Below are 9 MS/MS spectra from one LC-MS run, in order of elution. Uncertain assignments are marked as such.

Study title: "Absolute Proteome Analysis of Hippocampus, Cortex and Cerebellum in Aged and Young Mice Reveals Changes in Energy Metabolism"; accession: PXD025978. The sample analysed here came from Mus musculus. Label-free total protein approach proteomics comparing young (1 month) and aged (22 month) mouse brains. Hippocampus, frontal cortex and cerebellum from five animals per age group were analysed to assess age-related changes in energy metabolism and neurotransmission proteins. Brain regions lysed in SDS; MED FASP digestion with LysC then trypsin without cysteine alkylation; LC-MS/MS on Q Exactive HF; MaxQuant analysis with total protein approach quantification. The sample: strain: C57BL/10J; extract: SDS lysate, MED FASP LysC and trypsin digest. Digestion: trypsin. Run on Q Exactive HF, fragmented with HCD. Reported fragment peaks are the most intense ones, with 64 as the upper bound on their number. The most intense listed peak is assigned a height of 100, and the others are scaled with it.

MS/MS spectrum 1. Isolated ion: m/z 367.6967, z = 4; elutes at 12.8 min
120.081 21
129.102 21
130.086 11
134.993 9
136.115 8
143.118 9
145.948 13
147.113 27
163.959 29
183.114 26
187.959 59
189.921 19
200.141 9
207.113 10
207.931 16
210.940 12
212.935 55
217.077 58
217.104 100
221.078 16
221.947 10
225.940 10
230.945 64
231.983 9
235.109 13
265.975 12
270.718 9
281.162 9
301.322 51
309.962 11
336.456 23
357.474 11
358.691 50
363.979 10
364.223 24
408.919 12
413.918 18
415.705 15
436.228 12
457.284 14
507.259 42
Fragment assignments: no ion series assigned
Interpretation: unassigned

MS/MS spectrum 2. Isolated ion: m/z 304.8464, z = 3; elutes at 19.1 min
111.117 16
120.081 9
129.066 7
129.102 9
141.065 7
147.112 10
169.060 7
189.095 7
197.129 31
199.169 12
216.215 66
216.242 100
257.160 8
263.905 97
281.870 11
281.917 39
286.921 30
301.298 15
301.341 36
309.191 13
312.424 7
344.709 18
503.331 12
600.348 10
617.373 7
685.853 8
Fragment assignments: no ion series assigned
Interpretation: not identified

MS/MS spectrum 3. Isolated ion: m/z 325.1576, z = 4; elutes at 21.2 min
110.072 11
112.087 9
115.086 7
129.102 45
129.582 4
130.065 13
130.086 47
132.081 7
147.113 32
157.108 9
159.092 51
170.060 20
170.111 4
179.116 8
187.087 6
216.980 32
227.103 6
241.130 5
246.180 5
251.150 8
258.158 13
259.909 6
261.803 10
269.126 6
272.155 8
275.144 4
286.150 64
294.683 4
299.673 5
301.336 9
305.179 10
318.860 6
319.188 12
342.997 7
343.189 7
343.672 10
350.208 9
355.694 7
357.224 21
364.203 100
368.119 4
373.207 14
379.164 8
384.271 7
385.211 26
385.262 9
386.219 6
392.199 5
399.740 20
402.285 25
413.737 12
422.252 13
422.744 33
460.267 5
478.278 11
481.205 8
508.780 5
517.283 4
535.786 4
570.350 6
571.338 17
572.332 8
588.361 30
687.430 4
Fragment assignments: [(159.092, "Imm-W"), (130.086, "y1-17"), (129.102, "y1-18"), (147.113, "y1"), (258.158, "a2"), (110.072, "Imm-H"), (343.672, "y5^2+"), (261.803, "y6^3+"), (112.087, "Imm-R-17"), (392.199, "y6^2+"), (275.144, "y4^2+")]
Interpretation: WVNDPHRMDK - 90%
Mods: none
Calculated monoisotopic mass: 1296.6033 Da
Matched intensity: 25%

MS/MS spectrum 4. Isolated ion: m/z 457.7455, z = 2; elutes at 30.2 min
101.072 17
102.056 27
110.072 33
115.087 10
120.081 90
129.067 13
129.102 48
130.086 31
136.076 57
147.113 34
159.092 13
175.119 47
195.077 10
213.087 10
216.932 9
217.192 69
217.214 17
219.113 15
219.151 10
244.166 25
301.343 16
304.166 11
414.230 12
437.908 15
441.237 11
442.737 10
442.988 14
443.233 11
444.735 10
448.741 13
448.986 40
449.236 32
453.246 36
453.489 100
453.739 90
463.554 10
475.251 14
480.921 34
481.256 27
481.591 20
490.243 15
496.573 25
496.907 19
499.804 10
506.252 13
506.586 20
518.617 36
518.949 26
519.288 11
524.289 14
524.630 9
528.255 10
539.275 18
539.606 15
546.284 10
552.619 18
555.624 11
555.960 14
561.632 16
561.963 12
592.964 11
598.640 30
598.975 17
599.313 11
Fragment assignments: no ion series assigned
Interpretation: no peptide assigned

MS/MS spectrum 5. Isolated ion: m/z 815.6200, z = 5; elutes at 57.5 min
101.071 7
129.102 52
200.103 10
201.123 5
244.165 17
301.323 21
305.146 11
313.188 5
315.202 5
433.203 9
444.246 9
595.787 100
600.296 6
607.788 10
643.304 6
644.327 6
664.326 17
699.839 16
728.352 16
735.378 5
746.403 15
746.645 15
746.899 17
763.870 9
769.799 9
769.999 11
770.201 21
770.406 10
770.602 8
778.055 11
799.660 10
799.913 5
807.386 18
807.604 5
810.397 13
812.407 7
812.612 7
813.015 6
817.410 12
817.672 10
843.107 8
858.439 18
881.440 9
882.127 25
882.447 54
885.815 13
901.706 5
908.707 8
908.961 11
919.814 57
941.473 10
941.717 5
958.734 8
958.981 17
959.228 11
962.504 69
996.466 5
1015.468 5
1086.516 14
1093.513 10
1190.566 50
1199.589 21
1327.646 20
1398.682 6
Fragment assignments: no ion series assigned
Interpretation: unassigned

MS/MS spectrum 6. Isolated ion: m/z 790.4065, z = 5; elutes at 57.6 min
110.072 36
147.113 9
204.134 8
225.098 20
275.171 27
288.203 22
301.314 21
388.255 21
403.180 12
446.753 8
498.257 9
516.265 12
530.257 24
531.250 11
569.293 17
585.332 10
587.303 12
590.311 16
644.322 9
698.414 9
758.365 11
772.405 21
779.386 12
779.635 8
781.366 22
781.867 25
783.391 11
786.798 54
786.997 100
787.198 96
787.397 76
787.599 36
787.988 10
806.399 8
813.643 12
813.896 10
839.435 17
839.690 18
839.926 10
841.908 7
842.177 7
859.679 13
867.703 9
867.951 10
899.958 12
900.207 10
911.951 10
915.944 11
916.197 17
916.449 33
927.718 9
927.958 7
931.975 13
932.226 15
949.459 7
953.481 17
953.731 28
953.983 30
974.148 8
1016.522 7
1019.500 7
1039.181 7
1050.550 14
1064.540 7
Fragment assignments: [(786.997, "precursor-17^5+"), (787.198, "precursor-17^5+ iso1"), (787.397, "precursor-17^5+ iso2"), (786.798, "precursor-18^5+"), (110.072, "Imm-H"), (787.599, "precursor-17^5+ iso3"), (953.983, "b18-18^2+"), (288.203, "y2"), (225.098, "b2"), (585.332, "y5"), (698.414, "y6"), (446.753, "y8^2+"), (1019.500, "b29^3+")]
Interpretation: HSQELYATATLQRPGSLAAGSRASYSSQHGHLAPELR - 60%

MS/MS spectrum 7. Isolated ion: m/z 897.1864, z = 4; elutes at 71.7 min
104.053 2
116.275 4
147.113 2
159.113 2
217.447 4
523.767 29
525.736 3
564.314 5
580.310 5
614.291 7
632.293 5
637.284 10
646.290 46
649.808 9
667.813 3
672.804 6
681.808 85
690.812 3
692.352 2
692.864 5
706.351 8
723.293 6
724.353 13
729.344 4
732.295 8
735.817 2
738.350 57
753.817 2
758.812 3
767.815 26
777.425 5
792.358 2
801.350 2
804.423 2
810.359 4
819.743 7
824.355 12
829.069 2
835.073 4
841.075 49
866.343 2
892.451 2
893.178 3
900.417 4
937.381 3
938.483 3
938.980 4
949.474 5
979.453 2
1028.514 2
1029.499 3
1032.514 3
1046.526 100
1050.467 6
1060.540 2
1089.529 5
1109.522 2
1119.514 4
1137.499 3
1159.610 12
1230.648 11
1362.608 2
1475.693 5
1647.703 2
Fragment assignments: [(1046.526, "b10"), (523.767, "b10^2+"), (1159.610, "b11"), (614.291, "y5"), (949.474, "b9"), (938.483, "y8"), (1029.499, "b10-17"), (159.113, "a2"), (104.053, "Imm-M"), (1028.514, "b10-18")]
Interpretation: VSPQPAMHTPLESWNPSLDQHPTPAPRACQHR - 60%

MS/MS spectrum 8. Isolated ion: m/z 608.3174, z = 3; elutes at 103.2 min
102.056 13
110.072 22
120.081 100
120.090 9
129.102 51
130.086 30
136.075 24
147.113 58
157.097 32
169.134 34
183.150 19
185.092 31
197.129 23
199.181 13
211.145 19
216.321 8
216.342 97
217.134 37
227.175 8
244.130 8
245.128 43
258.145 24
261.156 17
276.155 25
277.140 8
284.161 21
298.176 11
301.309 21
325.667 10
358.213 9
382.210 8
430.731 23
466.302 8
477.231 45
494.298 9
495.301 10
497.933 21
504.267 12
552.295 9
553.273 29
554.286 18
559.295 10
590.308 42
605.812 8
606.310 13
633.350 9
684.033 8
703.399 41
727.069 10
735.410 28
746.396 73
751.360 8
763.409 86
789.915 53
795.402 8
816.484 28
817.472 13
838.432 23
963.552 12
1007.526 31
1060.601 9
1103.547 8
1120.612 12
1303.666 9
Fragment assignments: [(120.081, "Imm-F"), (746.396, "y12^2+"), (147.113, "y1"), (789.915, "y13^2+"), (129.102, "y1-18"), (477.231, "internal-ALEY"), (245.128, "b2"), (217.134, "a2"), (130.086, "y1-17"), (276.155, "y2"), (258.145, "y2-18"), (136.075, "Imm-Y"), (838.432, "y14^2+"), (497.933, "y12^3+"), (102.056, "Imm-E"), (559.295, "y14^3+"), (633.350, "y10^2+"), (552.295, "y4")]
Interpretation: FPSPEMIRALEYIEK - 98%
Mods: none
Calculated monoisotopic mass: 1821.9335 Da
Matched intensity: 42%

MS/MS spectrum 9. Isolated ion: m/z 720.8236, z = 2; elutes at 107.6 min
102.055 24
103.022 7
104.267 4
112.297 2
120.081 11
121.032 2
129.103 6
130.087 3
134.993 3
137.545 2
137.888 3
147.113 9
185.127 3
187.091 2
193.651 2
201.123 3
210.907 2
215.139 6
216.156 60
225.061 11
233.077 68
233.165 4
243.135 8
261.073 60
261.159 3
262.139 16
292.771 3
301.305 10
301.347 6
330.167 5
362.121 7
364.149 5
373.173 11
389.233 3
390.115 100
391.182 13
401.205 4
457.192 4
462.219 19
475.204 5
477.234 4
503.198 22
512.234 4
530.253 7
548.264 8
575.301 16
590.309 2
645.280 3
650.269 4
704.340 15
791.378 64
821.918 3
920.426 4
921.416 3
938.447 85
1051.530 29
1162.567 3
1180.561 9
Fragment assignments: [(102.055, "Imm-E"), (503.198, "y4-17"), (262.139, "y2"), (704.340, "y6"), (391.182, "y3"), (373.173, "y3-18"), (147.113, "y1"), (129.103, "y1-18"), (921.416, "b8"), (130.087, "y1-17")]
Interpretation: KCSDRM[Oxidation]LAEEDK - 40%